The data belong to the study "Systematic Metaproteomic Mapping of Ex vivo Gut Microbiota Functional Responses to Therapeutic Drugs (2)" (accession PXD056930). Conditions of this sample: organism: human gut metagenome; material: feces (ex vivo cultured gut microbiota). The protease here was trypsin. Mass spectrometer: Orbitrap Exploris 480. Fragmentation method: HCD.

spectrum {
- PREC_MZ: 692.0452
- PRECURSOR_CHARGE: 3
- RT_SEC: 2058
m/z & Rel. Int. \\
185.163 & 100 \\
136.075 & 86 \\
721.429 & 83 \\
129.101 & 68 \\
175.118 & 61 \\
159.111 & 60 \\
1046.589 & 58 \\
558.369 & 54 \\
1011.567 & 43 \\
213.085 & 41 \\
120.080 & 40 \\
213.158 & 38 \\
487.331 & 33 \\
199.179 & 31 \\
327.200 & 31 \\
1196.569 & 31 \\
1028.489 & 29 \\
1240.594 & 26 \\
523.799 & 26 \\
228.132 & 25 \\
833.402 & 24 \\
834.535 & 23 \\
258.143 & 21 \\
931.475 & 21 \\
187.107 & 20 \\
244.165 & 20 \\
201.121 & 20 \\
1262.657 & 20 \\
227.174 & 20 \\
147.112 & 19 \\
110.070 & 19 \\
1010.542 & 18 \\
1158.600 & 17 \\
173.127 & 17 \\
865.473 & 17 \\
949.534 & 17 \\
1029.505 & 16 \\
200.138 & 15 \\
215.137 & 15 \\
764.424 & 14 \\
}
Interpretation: VINLDKESEPDIYAAIKR 99%
PTMs: none | Elemental formula: C92H152N24O30 | Error: +1.5 ppm | Explained intensity: 58% | Backbone bonds with an ion: 10 of 17
Peak assignments: 185.163 -> a2, 136.075 -> Y immonium, 721.429 -> y6, 175.118 -> y1, 1046.589 -> y9, 558.369 -> y5, 213.085 -> int PD, 213.158 -> b2, 487.331 -> y4, 327.200 -> b3, 1240.594 -> b11, 523.799 -> y9^2, 228.132 -> int IN, 258.143 -> int KE, 931.475 -> y16^2, 1262.657 -> y11, 1158.600 -> y10-NH3, 949.534 -> y8, 200.138 -> y3-NH3^2